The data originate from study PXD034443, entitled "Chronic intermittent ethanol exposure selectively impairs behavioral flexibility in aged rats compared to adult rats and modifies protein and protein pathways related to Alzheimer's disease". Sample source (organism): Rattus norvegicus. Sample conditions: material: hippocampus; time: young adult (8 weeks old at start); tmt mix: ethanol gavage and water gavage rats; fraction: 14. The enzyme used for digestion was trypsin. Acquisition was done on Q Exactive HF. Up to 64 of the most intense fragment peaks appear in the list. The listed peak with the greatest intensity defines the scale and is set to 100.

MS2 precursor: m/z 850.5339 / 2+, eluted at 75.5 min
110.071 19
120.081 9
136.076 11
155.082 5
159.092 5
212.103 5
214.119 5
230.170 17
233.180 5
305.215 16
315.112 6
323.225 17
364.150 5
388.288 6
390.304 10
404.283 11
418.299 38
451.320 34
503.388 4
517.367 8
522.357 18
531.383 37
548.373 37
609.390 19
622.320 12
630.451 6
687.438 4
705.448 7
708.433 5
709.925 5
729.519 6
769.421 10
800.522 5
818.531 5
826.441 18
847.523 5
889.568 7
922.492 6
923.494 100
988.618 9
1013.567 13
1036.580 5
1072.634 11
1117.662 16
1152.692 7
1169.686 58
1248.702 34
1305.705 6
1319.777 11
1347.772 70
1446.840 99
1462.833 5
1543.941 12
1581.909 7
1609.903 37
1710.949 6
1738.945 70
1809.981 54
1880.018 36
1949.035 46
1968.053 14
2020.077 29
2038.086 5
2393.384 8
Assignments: y1 +K(+304.21) 451.320; y2 +P 548.373; y5 +GLE 847.523; y8 +PGA 1072.634; y9 +P 1169.686; b1 +(+304.21)-L 418.299; b2 +L 531.383; b9 1152.692; a1 390.304; a2 503.388; intact tag 305.215
Peptide matches: {"(+304.21)-LLPPGAGLEPK(+304.21)": "99%"}
Calculated mass: 1699.0529 Da | Precursor error: +0.2 ppm | Intensity explained: 21% | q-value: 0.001 | Protein: Anion exchange protein 2 (Slc4a2, P23347) | Organism: Rattus norvegicus | Residues the ladder does not order: P4-A6, G7-E9